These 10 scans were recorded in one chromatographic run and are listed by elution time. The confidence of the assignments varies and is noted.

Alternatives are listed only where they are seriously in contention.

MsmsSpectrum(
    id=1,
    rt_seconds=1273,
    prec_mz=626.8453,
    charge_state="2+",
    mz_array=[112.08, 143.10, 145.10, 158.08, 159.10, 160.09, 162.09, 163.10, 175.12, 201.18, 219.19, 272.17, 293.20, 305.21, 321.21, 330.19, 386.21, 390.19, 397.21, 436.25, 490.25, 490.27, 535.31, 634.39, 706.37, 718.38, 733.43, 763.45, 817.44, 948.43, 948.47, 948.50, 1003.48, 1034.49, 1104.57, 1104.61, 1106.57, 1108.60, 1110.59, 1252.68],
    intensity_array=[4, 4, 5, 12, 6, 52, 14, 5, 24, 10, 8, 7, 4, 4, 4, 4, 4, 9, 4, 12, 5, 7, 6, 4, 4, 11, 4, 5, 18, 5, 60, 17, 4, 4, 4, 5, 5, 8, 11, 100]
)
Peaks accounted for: 1252.68 [prec], 175.12 [y1], 817.44 [y7], 436.25 [b1], 718.38 [y6], 535.31 [b2], 490.25 [y4], 305.21 [tag ion], 386.21 [y3-NH3], 634.39 [b3]
Leading candidate: (itraq8)-MVVESVER [99%]
PTMs: an iTRAQ 8-plex tag on the N-terminus
Intensity explained: 39%
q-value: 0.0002
Protein: NGFI-A-binding protein 2 (Nab2, Q61127)
Residues: 244-251
Species: Mus musculus

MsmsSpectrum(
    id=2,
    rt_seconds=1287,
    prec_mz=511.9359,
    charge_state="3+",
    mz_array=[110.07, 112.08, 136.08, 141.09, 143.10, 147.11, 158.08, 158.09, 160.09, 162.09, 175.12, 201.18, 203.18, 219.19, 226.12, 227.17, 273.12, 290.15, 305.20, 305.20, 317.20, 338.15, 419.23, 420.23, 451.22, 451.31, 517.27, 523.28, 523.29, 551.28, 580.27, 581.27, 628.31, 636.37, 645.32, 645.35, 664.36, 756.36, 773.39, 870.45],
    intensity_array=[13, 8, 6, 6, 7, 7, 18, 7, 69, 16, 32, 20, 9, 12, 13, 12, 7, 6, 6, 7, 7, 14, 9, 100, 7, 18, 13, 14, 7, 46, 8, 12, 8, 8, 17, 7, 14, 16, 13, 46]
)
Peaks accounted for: 420.23 [b1], 870.45 [y7], 551.28 [b2], 175.12 [y1], 645.32 [y5], 756.36 [y6-NH3], 664.36 [b3], 523.28 [a2], 226.12 [internal PQ], 773.39 [y6], 517.27 [y4], 636.37 [a3], 628.31 [y5-NH3], 158.09 [y1-NH3], 273.12 [y2-NH3], 290.15 [y2]
Leading candidate: (itraq8)-DMLPQQNIDR [99%]
PTMs: an iTRAQ 8-plex tag on the N-terminus
Intensity explained: 54%
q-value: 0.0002
Protein: Stimulator of interferon genes protein (Sting1, Q3TBT3)
Residues: 222-231
Species: Mus musculus

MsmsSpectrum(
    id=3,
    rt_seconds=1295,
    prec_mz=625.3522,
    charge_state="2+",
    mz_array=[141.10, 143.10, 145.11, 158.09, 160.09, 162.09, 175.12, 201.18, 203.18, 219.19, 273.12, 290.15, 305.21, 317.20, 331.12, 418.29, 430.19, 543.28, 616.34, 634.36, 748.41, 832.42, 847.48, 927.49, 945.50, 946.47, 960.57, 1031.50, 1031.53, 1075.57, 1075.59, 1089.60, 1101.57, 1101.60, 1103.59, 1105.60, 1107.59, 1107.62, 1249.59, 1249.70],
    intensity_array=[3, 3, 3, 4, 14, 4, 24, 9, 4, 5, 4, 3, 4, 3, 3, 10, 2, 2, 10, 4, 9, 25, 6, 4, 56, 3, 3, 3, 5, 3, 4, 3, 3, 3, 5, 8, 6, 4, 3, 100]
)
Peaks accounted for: 1249.70 [prec], 832.42 [y7], 175.12 [y1], 418.29 [b1], 616.34 [y5], 748.41 [b4], 847.48 [b5], 1075.59 [b7], 634.36 [b3], 273.12 [y2-NH3], 960.57 [b6], 290.15 [y2], 430.19 [internal SENV]
Leading candidate: (itraq8)-LSENVIDR [99%]
PTMs: an iTRAQ 8-plex tag on the N-terminus
Intensity explained: 54%
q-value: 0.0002
Protein: MICOS complex subunit Mic19 (Chchd3, Q9CRB9)
Residues: 28-35
Species: Mus musculus

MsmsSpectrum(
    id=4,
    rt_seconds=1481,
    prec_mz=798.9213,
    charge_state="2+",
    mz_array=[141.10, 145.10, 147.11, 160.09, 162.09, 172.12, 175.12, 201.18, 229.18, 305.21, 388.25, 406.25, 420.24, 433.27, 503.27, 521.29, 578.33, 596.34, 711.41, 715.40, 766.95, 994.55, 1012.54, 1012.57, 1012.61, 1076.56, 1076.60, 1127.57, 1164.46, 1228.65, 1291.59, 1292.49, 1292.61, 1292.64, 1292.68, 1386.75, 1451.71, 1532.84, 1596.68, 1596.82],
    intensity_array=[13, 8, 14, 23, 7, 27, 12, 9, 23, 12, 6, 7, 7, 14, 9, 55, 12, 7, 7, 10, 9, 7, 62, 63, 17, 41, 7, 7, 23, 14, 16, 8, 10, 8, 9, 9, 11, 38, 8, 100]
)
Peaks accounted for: 521.29 [b2], 1076.56 [y10], 175.12 [y1], 305.21 [tag ion], 503.27 [b2-H2O]
Leading candidate: (itraq8)-TDPSIM(ox)GGMIVR [35%]; alternatively (itraq8)-TDPSIMGGM(ox)IVR [25%]
Too few site-determining ions to place the modification firmly.

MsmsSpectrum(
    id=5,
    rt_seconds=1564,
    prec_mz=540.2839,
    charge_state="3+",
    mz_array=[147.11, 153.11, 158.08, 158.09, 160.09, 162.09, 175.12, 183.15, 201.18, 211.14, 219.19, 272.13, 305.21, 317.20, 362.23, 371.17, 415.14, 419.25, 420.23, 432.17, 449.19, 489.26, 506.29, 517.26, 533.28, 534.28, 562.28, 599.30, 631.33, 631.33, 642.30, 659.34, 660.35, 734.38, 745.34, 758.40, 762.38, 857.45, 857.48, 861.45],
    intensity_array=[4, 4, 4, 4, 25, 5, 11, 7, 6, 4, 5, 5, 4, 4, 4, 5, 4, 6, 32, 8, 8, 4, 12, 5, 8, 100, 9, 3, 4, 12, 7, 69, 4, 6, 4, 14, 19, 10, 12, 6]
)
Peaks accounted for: 534.28 [b2], 659.34 [y5], 420.23 [b1], 762.38 [b4], 758.40 [y6], 631.33 [b3], 857.48 [y7], 506.29 [a2], 175.12 [y1], 562.28 [y4], 449.19 [y3], 432.17 [y3-NH3], 183.15 [internal PL-CO], 642.30 [y5-NH3], 734.38 [a4], 861.45 [b5], 371.17 [internal PLC(cam)], 272.13 [y2-NH3], 517.26 [b2-NH3], 158.09 [y1-NH3], 211.14 [internal PL], 305.21 [tag ion], 745.34 [b4-NH3]
Leading candidate: (itraq8)-DNPMVVPLC(cam)NR [99%]
PTMs: an iTRAQ 8-plex tag on the N-terminus and carbamidomethylation on C9
Intensity explained: 78%
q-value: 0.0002
Protein: Valine--tRNA ligase (Vars1, Q9Z1Q9)
Residues: 654-664
Species: Mus musculus

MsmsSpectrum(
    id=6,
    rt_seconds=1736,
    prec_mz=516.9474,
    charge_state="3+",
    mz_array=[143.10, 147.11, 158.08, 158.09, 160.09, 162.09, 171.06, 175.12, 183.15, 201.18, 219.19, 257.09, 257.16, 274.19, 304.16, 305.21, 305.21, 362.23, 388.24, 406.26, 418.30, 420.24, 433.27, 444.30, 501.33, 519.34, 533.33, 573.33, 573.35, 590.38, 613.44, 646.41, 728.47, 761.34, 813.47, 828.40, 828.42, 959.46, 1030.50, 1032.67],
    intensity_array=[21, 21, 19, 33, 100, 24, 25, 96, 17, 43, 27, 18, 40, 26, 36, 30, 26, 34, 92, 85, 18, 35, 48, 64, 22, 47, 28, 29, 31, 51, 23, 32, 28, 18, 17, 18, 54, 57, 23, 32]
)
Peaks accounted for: 175.12 [y1], 433.27 [b1], 304.16 [y2], 158.09 [y1-NH3], 305.21 [tag ion], 761.34 [y6]
Leading candidate: (itraq8)-QLELDLNDER [90%]
PTMs: an iTRAQ 8-plex tag on the N-terminus
Intensity explained: 17%
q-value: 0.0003
Protein: Unconventional myosin-Va (Myo5a, Q99104)
Residues: 1066-1075
Species: Mus musculus

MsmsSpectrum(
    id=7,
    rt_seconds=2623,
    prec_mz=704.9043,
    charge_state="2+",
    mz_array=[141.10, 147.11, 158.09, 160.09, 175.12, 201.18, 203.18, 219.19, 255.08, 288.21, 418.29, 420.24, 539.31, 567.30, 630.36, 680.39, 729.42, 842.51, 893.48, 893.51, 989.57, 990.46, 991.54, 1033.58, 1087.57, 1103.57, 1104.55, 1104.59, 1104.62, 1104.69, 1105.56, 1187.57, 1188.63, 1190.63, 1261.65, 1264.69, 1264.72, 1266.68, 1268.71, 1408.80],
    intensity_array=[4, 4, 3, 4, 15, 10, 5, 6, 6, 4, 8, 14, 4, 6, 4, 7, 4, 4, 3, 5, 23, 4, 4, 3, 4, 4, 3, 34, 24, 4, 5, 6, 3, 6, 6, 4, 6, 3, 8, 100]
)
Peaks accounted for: 1408.80 [prec], 989.57 [y8], 175.12 [y1], 420.24 [b1], 680.39 [b3], 567.30 [b2], 893.51 [b5], 539.31 [a2], 729.42 [y6], 630.36 [y5], 842.51 [y7], 158.09 [y1-NH3]
Leading candidate: (itraq8)-DFLVNVLER [99%]
PTMs: an iTRAQ 8-plex tag on the N-terminus
Intensity explained: 51%
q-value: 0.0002
Protein: Collagen alpha-3(VI) chain (Col6a3, E9PWQ3)
Residues: 262-270
Species: Mus musculus

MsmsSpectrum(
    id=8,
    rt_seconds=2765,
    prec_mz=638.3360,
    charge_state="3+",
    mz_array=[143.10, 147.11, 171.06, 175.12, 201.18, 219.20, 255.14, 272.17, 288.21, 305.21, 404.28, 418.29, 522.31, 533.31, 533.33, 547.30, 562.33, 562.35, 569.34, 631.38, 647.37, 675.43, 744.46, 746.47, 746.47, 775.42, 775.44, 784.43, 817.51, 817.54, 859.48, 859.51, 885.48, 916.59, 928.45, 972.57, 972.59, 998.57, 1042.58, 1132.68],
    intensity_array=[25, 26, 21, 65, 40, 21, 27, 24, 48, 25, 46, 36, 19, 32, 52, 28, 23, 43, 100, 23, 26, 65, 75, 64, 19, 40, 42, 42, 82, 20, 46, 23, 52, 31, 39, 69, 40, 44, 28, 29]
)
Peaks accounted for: 175.12 [y1], 404.28 [b1], 775.42 [b4], 1042.58 [b7], 647.37 [b3], 522.31 [y4]
Leading candidate: (itraq8)-VQDQPLGMAFVTFR [90%]
PTMs: an iTRAQ 8-plex tag on the N-terminus
Intensity explained: 14%
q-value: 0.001
Protein: Mechanosensitive cation channel TMEM63A (Tmem63a, Q91YT8)
Residues: 341-354
Species: Mus musculus
Further peaks fit a co-eluting peptide: (itraq8)-TGVLAAVLTSQPSIPR/3 at m/z 638.71, with 272.17 [y2], 562.35 [b3], 569.34 [y5], 746.47 [b5], 784.43 [y7], 817.51 [b6], 885.48 [y8], 998.57 [y9]

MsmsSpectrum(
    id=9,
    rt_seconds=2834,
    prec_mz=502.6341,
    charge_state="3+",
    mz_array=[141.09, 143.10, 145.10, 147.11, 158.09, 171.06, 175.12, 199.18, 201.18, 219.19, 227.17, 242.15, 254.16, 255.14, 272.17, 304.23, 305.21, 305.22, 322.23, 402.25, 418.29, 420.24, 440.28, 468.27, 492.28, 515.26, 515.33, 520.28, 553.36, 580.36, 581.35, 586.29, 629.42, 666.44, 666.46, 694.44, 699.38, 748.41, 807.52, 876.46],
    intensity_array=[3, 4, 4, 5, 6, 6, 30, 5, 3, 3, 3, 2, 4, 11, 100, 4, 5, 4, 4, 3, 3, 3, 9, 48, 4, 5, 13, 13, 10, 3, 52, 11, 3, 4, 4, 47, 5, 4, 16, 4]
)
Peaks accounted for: 272.17 [y2], 581.35 [b2], 468.27 [b1], 694.44 [b3], 175.12 [y1], 807.52 [b4], 255.14 [y2-NH3], 586.29 [y6], 553.36 [a2], 440.28 [a1], 158.09 [y1-NH3], 199.18 [internal LL-CO], 699.38 [y7], 515.26 [y5], 254.16 [y2-H2O], 666.46 [a3], 227.17 [internal LL]
Leading candidate: (itraq8)-YLLLLAAGDPR [99%]
PTMs: an iTRAQ 8-plex tag on the N-terminus
Intensity explained: 78%
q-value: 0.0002
Protein: Proteasome adapter and scaffold protein ECM29 (Ecpas, Q6PDI5)
Residues: 512-522
Species: Mus musculus

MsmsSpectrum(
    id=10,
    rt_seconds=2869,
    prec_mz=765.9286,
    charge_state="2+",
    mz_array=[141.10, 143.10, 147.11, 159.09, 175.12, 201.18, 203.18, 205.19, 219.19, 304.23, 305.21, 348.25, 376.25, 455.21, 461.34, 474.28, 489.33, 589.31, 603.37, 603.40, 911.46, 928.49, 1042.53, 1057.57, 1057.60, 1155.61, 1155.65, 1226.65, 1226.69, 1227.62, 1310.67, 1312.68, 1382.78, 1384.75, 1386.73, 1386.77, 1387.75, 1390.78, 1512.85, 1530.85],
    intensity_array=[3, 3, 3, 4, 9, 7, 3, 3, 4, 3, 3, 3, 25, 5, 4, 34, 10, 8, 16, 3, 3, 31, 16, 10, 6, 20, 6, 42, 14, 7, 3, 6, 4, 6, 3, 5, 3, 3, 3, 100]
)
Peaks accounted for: 1530.85 [prec], 1226.65 [b8-NH3], 474.28 [y3], 928.49 [y7], 376.25 [b1], 1155.61 [y9], 1042.53 [y8], 603.37 [b3], 489.33 [b2], 1057.57 [b7], 175.12 [y1], 589.31 [y4], 455.21 [internal PLED], 159.09 [Imm-W], 461.34 [a2], 348.25 [a1], 305.21 [tag ion], 911.46 [y7-NH3]
Leading candidate: (itraq8)-ALNPLEDWLR [99%]
PTMs: an iTRAQ 8-plex tag on the N-terminus
Intensity explained: 77%
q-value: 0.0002
Protein: Valine--tRNA ligase (Vars1, Q9Z1Q9)
Residues: 138-147
Species: Mus musculus

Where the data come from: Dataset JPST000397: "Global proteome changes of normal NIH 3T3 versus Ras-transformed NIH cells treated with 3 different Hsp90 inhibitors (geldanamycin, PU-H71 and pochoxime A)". Sample source (organism): Mus musculus. Experimental condition: material: cultured fibroblast cells; time: 24 h treatment; medium: DMEM with 10% fetal bovine serum; mixed in run: normal NIH-3T3 and Ras-transformed NIH-3T3 cells treated with vehicle (DMSO), geldanamycin, PU-H71 or pochoxime A. Proteolysis was carried out with trypsin. Spectra from TripleTOF 5600.